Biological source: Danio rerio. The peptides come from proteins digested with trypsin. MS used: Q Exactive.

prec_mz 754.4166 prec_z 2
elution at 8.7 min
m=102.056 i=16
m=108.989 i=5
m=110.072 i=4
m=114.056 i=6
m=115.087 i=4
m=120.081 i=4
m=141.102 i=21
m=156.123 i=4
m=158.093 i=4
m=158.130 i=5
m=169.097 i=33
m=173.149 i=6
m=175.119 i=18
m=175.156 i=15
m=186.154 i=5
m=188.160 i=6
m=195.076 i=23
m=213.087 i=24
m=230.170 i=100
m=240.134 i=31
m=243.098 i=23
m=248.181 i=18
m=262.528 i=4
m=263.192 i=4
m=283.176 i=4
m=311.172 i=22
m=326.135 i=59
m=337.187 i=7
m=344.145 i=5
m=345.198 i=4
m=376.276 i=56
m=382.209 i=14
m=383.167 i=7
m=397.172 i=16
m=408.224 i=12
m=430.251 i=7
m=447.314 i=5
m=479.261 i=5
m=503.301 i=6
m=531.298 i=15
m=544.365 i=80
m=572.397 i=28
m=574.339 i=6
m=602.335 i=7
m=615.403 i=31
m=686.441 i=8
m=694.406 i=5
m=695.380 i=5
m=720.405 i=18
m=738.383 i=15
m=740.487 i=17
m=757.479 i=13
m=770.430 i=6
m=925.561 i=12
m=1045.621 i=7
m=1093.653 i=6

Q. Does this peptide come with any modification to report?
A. Yes. Modification(s): acetylation on the N-terminus and a TMT 6/10/11-plex tag on K14.

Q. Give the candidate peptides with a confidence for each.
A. [+42.0106]-AETAPAPAAAAPAK[+229.1629] (prob. 99%)

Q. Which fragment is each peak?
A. 102.056 (E immonium); 114.056 (b1+); 230.170 (cleaved tag); 240.134 (internal-APA); 243.098 (b2+); 311.172 (internal-APAA); 326.135 (b3-H2O+); 337.187 (internal-APAP); 344.145 (b3+); 376.276 (y1+); 382.209 (internal-PAAAA); 397.172 (b4-H2O+); 408.224 (internal-PAPAA); 447.314 (y2+); 479.261 (internal-PAPAAA); 544.365 (y3+); 574.339 (y11-NH3++); 615.403 (y4+); 686.441 (y5+); 757.479 (y6+); 925.561 (y8+); 1093.653 (y10+)

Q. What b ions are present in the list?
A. b1, b2 and b3.

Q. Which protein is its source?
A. Histone H1 (LOC569982, A0A8M6Z7Z5), residues 2 to 15 (not unique: other genes encoding it, 1).